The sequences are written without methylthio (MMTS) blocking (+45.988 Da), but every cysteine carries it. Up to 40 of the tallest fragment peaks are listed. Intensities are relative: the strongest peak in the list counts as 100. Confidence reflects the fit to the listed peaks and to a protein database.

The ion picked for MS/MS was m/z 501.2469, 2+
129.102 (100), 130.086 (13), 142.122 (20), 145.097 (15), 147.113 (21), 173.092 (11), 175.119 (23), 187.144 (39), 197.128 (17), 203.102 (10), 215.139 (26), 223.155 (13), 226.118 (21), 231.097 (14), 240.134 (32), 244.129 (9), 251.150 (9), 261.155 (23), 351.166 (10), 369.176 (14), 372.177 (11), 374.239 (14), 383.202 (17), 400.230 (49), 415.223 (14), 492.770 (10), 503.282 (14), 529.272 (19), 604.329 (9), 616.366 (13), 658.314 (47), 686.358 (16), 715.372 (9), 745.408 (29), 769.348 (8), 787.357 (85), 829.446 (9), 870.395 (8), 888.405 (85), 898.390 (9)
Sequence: ITEEEPQR
Est. probability: 0.99
Runners-up: -
Modified residues: none
Calculated mass: 1000.4825 Da
Mass error: -3.3 ppm
Matched intensity: 51%
Protein match: RING-type domain-containing protein (AXG93_854s1030, A0A176VDY2)
Taxon: Marchantia polymorpha
Measured neutral mass: 1000.479 Da
Order taken from the database: P6-Q7
Annotation: 175.119 [y1]; 400.230 [y3]; 529.272 [y4]; 658.314 [y5]; 787.357 [y6]; 888.405 [y7]; 215.139 [b2]; 383.202 [y3-NH3]; 769.348 [y6-H2O]; 870.395 [y7-H2O]; 197.128 [b2-H2O]; 187.144 [a2]; 203.102 [int(TE-CO)]; 226.118 [int(PQ)]; 231.097 [int(TE)]

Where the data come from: The analysed material came from Marchantia polymorpha. Proteins were cut into peptides with trypsin. Fragmentation: HCD; instrument: Orbitrap Exploris 480.